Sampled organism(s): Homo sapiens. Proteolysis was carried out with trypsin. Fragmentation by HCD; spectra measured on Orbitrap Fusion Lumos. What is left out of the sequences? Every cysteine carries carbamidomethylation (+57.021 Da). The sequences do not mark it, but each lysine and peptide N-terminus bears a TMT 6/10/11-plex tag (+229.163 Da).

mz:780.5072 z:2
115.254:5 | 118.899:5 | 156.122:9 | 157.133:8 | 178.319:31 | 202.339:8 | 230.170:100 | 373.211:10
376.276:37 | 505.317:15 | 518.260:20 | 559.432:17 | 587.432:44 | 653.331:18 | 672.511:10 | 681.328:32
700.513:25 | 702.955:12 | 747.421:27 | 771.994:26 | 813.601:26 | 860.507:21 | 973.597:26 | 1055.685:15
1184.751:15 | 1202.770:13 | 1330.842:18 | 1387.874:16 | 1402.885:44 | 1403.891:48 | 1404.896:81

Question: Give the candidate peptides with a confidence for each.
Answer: KLINQEK
Match probability: 0.95

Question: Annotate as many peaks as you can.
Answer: cleaved tag = 230.170; b1 = 587.432; y1 = 376.276; y4 = 747.421; y6 = 973.597; prec-17^2 = 771.994; b3 = 813.601; b2 = 700.513; y5 = 860.507; a1 = 559.432; b6 = 1184.751; b5 = 1055.685; y2 = 505.317; a2 = 672.511

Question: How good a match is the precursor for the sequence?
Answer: Taking 780.5080 as the calculated m/z, the error equals -1.1 ppm.

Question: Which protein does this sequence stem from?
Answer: ATP-dependent DNA/RNA helicase DHX36 (DHX36, Q9H2U1), residues 146 to 152.